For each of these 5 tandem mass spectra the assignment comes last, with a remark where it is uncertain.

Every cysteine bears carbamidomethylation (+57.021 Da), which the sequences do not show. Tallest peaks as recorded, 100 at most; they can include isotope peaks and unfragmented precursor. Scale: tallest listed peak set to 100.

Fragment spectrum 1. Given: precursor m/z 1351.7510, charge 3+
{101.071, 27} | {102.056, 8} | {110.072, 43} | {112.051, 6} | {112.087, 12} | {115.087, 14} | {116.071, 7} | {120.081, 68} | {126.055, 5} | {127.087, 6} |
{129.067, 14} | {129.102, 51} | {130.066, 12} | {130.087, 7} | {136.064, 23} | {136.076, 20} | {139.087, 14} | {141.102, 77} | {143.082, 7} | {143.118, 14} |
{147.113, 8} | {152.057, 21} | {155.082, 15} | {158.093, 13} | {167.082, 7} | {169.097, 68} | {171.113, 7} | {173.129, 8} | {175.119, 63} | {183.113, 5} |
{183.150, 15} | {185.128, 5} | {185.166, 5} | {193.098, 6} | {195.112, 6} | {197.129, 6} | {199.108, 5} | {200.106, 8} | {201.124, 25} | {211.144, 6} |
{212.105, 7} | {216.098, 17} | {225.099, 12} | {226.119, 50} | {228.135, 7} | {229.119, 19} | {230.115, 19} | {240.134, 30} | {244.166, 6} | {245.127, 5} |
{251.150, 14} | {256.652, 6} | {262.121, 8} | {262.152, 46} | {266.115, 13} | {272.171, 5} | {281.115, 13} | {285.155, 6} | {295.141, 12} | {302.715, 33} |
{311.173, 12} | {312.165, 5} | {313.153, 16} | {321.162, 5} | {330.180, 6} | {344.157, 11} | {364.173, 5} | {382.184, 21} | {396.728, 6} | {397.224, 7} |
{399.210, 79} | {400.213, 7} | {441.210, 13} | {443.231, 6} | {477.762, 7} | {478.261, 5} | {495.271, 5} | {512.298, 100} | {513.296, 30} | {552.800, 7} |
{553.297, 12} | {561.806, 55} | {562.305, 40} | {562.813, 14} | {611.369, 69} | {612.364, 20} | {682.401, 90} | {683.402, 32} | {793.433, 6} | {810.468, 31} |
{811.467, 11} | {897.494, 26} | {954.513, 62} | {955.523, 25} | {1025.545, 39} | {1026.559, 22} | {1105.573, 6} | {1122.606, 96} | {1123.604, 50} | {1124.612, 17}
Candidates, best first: no confident match
Measured neutral mass: 4052.231 Da

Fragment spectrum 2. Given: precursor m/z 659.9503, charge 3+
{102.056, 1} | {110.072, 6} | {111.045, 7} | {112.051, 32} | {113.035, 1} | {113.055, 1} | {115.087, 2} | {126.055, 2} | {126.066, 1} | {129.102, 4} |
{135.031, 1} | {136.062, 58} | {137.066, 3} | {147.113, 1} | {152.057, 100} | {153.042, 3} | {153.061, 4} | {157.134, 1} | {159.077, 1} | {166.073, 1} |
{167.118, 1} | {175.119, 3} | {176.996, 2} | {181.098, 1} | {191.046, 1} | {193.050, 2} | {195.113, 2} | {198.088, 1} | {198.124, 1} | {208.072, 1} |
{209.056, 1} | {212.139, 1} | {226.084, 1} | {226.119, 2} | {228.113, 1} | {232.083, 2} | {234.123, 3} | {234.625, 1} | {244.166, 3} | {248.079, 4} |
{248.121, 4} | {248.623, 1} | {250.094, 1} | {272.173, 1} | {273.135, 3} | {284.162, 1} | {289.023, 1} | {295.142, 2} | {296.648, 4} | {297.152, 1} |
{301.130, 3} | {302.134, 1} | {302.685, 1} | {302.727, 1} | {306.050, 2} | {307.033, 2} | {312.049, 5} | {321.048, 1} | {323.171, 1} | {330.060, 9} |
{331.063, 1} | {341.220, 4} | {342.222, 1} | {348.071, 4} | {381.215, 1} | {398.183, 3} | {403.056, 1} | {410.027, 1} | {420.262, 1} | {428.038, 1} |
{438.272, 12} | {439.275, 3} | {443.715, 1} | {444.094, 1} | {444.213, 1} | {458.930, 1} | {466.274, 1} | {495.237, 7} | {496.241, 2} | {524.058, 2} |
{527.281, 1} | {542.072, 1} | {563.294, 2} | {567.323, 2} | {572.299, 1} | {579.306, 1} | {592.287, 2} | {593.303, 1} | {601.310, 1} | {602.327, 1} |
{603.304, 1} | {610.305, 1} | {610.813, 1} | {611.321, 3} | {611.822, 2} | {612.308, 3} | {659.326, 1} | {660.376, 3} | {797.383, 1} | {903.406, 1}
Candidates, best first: not identified
Measured neutral mass: 1976.829 Da

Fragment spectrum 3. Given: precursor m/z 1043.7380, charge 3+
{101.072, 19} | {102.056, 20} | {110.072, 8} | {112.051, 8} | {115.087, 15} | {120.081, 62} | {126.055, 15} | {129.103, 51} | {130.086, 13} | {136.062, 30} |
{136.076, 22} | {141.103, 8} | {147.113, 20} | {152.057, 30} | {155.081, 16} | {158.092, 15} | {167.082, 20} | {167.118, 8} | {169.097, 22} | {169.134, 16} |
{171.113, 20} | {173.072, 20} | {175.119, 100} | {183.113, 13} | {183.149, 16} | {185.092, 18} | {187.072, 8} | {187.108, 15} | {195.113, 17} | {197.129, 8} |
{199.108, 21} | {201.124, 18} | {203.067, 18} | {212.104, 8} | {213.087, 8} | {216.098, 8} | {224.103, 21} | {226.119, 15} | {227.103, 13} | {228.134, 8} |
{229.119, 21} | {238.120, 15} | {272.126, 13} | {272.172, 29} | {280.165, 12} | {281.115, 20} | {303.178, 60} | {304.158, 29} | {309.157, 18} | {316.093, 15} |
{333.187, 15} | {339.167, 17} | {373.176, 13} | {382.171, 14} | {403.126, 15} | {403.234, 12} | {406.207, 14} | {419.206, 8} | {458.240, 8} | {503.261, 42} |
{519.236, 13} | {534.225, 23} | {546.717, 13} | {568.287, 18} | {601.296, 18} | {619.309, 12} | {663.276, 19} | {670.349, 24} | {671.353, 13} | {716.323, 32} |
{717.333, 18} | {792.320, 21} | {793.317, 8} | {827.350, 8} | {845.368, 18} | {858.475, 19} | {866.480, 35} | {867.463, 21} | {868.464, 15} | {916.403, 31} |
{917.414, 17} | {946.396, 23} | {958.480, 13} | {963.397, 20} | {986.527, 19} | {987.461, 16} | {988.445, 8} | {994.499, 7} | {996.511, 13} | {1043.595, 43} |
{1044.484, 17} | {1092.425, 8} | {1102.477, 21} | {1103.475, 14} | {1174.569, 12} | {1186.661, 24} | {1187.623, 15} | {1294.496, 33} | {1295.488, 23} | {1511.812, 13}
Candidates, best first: unidentified
Measured neutral mass: 3128.192 Da

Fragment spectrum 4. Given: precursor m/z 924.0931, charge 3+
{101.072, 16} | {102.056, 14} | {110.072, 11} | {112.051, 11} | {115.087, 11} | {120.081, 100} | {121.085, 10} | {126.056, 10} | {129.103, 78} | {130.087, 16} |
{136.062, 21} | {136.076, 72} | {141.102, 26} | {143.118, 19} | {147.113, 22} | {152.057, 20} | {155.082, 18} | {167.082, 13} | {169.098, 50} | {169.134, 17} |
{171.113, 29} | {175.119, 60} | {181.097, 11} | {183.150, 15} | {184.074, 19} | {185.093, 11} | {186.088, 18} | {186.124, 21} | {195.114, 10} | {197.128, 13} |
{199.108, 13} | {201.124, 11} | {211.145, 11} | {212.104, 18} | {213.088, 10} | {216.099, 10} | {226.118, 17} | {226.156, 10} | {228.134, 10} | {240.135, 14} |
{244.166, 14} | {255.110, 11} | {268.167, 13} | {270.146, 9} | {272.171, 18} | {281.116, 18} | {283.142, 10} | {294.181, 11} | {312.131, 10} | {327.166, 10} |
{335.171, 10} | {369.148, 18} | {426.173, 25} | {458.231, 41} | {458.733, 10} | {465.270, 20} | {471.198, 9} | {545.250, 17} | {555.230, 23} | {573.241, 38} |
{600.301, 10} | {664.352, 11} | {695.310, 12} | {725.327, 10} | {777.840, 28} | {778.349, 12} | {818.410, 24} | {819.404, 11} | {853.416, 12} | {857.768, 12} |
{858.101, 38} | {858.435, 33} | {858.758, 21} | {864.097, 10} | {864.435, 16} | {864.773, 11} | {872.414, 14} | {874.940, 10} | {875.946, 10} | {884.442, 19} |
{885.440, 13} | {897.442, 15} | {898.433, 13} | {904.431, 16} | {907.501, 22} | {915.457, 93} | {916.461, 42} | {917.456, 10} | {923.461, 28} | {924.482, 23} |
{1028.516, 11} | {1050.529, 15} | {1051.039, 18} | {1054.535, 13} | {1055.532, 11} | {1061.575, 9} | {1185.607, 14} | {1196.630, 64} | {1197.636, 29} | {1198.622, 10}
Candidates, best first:
1. GGAS[Phospho]GGGFPAMGQFSGKPALPPGTTSAER [55%]
2. GGASGGGFPAMGQFS[Phospho]GKPALPPGTTSAER [35%]
The peaks do not settle the modification site.
Measured neutral mass: 2769.257 Da
Fragment assignments (first sequence): 175.119 y1 | 818.410 y8 | 915.457 y9 | 458.231 y9++ | 1196.630 y12 | 1050.529 y21++ | 186.088 b3 | 897.442 y9-H2O | 898.433 y9-NH3 | 255.110 b4-H3PO4 | 312.131 b5-H3PO4 | 369.148 b6-H3PO4 | 426.173 b7-H3PO4 | 573.241 b8-H3PO4 | 101.072 imm Q | 102.056 imm E | 120.081 imm F | 121.085 imm F M+1 | 458.733 y9++ M+1 | 916.461 y9 M+1 | 1051.039 y21++ M+1 | 1197.636 y12 M+1

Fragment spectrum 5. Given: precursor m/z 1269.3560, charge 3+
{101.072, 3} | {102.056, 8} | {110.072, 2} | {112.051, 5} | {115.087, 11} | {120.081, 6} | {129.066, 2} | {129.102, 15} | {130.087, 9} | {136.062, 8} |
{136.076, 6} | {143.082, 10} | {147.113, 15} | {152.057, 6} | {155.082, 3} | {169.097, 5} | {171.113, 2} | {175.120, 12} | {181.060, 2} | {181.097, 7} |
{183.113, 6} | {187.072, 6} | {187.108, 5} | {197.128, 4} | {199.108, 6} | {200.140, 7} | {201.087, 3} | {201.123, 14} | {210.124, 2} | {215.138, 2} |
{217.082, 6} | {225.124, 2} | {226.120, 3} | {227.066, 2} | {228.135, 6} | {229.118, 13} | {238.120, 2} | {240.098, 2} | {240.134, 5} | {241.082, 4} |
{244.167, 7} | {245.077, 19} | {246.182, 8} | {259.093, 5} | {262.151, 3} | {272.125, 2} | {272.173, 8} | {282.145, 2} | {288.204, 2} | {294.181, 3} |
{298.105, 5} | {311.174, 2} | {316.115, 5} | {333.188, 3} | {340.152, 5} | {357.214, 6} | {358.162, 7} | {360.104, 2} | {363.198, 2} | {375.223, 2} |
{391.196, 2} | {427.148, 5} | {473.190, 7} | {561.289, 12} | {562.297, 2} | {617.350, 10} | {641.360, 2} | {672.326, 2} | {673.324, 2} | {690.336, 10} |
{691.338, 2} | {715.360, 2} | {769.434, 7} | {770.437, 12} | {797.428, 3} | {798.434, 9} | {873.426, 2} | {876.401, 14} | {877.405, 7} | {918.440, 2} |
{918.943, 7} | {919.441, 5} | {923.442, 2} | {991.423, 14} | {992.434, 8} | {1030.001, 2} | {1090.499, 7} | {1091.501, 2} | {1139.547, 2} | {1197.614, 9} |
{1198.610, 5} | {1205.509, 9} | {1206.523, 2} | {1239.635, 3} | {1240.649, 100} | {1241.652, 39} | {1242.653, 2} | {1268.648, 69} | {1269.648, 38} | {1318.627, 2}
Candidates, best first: no peptide assigned
Measured neutral mass: 3805.046 Da

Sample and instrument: The analysed material came from Neurospora crassa. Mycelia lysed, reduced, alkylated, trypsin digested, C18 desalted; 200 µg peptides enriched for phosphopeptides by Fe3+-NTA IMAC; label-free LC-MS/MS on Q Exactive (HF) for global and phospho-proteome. Recorded for this sample: strain: FGSC 2489; genotype: wild type; medium: Vogel's salts, pre-grown on 2% sucrose; treatment: glucomannodextrins; dose: 2 mM; time: 2 minute; extract: IMAC phosphopeptide enrichment. Peptides were produced with trypsin as the protease.